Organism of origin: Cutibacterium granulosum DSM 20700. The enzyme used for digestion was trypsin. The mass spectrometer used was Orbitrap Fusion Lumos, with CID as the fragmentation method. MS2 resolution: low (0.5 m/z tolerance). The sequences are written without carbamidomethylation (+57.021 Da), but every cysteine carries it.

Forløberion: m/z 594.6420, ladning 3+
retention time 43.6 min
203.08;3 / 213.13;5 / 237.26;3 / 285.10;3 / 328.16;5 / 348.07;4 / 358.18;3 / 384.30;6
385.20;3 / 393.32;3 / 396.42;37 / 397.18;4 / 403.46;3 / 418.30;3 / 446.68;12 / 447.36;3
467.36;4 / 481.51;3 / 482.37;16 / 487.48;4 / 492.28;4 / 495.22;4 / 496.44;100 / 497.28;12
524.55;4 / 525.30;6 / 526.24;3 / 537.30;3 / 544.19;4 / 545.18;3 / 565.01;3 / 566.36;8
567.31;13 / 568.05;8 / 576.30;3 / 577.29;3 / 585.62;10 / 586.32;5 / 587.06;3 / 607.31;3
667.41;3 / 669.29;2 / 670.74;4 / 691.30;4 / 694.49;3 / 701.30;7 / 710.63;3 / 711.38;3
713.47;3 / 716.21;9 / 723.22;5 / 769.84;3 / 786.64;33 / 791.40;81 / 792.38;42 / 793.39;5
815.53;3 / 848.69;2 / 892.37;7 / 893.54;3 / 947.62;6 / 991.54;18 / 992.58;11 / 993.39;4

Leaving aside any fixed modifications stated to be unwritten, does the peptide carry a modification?
None to report.

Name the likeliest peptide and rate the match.
#1 HIGHVSGFGVPSDVFAR - 99%

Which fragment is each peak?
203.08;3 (unknown) / 213.13;5 (unknown) / 237.26;3 (unknown) / 285.10;3 (unknown) / 328.16;5 (unknown) / 348.07;4 (unknown) / 358.18;3 (unknown) / 384.30;6 (unknown)
385.20;3 (unknown) / 393.32;3 (y3) / 396.42;37 (y7^2) / 397.18;4 (unknown) / 403.46;3 (unknown) / 418.30;3 (b8^2) / 446.68;12 (b9^2) / 447.36;3 (unknown)
467.36;4 (unknown) / 481.51;3 (unknown) / 482.37;16 (unknown) / 487.48;4 (unknown) / 492.28;4 (y4) / 495.22;4 (unknown) / 496.44;100 (b10^2) / 497.28;12 (unknown)
524.55;4 (unknown) / 525.30;6 (unknown) / 526.24;3 (unknown) / 537.30;3 (unknown) / 544.19;4 (b5) / 545.18;3 (unknown) / 565.01;3 (unknown) / 566.36;8 (unknown)
567.31;13 (y11-H2O^2) / 568.05;8 (unknown) / 576.30;3 (y11^2) / 577.29;3 (unknown) / 585.62;10 (unknown) / 586.32;5 (unknown) / 587.06;3 (unknown) / 607.31;3 (y5)
667.41;3 (unknown) / 669.29;2 (unknown) / 670.74;4 (unknown) / 691.30;4 (unknown) / 694.49;3 (y6) / 701.30;7 (unknown) / 710.63;3 (unknown) / 711.38;3 (unknown)
713.47;3 (unknown) / 716.21;9 (unknown) / 723.22;5 (unknown) / 769.84;3 (unknown) / 786.64;33 (unknown) / 791.40;81 (y7) / 792.38;42 (y7 isotope) / 793.39;5 (unknown)
815.53;3 (unknown) / 848.69;2 (unknown) / 892.37;7 (b9) / 893.54;3 (b9 isotope) / 947.62;6 (y9) / 991.54;18 (b10) / 992.58;11 (b10 isotope) / 993.39;4 (unknown)

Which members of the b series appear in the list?
b5, b8, b9 and b10.

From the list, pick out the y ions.
y3, y4, y5, y6, y7, y9 and y11.